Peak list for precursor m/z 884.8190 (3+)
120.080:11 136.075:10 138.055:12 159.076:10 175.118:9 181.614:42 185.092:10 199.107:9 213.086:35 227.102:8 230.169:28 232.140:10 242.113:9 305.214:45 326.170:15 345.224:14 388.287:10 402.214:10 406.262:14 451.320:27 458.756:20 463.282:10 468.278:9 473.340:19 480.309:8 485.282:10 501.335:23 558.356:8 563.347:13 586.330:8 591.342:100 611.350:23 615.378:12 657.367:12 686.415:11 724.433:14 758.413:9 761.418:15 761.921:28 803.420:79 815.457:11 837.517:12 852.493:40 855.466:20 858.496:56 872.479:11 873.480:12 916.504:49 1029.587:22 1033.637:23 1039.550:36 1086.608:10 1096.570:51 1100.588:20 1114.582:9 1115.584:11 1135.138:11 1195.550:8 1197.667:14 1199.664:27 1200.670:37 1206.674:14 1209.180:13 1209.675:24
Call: (+304.21)-PVGGAEGVEVPRS(+79.97)PVLLC(+57.02)K(+304.21) - 99%
Modified residues: a TMTpro tag on the N-terminus, phosphorylation on S13, carbamidomethylation on C18 and a TMTpro tag on K19 | Backbone bonds with an ion: 13 of 18 | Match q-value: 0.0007 | Protein: Actin filament-associated protein 1-like 1 (AFAP1L1, Q8TED9) | Protein's organism: Homo sapiens | Precursor neutral mass: 2651.435 Da | Order not shown by the fragments: P1-V2, V8-E9, P11-S13, P14-V15
Peak assignments:
305.214,whole tag
326.170,internal EVP
451.320,y1
473.340,a2
501.335,b2
558.356,b3
611.350,y2
615.378,b4
686.415,b5
724.433,y3
761.418,b13-H3PO4++
815.457,b6
837.517,y4
872.479,b7
873.480,b7 13C
1033.637,y6
1100.588,b9
1199.664,b10
1200.670,b10 13C

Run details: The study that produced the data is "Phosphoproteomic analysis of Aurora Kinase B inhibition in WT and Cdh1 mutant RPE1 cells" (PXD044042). Sample source (organism): Homo sapiens. Recorded for this sample: strain: RPE1; material: cells; tmt mix: wild type and Cdh1 mutant, barasertib and untreated. Digestion was done with trypsin. Peptides were fragmented with HCD and the spectra were recorded on Orbitrap Eclipse.